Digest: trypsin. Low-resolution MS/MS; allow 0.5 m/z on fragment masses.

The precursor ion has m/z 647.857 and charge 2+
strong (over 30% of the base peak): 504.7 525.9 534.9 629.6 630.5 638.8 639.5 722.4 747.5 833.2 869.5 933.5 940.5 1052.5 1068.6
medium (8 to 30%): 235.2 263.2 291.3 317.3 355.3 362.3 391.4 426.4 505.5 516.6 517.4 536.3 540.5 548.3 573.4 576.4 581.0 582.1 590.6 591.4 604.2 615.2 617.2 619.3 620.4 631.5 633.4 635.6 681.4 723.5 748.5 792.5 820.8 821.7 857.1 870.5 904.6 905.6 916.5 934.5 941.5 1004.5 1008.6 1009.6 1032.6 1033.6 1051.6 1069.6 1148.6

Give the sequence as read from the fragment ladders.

The neutral mass of the precursor (m/z 647.857, 2+) is 1293.699 Da.

y ions read from the C-terminal end; the starting point is water plus a proton (19.018):
y? 536.3: +517.3 = an open gap
y? 722.4: +186.1 = perhaps W, or A + D, or E + G, or S + V (order unknown)
y? 869.5: +147.1 = F
y? 940.5: +71.0 = A
y? 1068.6: +128.1 = K/Q
Remaining mass between the last y ion and MH+: 226.1 = perhaps E + P, or L/I + L/I (order unknown)

b fragments, read from the N-terminus, starting with one proton (1.007):
b? 355.3: +354.3 = an open gap
b? 426.4: +71.1 = A
b? 573.4: +147.0 = F
b? 630.5: +57.1 = G
b? 1148.6: +518.1 = an open gap
End of the b ladder to MH+ - H2O: 128.1 = K/Q

The complement of y 536.3 lies 128.9 from b 630.5: E
The complement of y 536.3 lies 389.2 from b 1148.6: an open gap

Putting the steps together: [226.1 Da](K/Q)AFGE[389.2 Da](K/Q). This is not a full sequence.

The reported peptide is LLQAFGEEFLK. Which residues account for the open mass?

LL accounts for the 226.1 gap (calc. 226.168).
EFL accounts for the 389.2 gap (calc. 389.195).
The whole peptide comes to 1293.697 Da, against 1293.699 measured.

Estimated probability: 99%
Peak labels:
b3	355.3
b4	426.4
y9++	534.9
y4	536.3
b5	573.4
y10++	591.4
b6	630.5
b6 M+1	631.5
parent-H2O++	638.8
y6	722.4
y6 M+1	723.5
y7	869.5
y7 M+1	870.5
y8	940.5
y8 M+1	941.5
y9-NH3	1051.6
y9	1068.6
y9 M+1	1069.6
b10	1148.6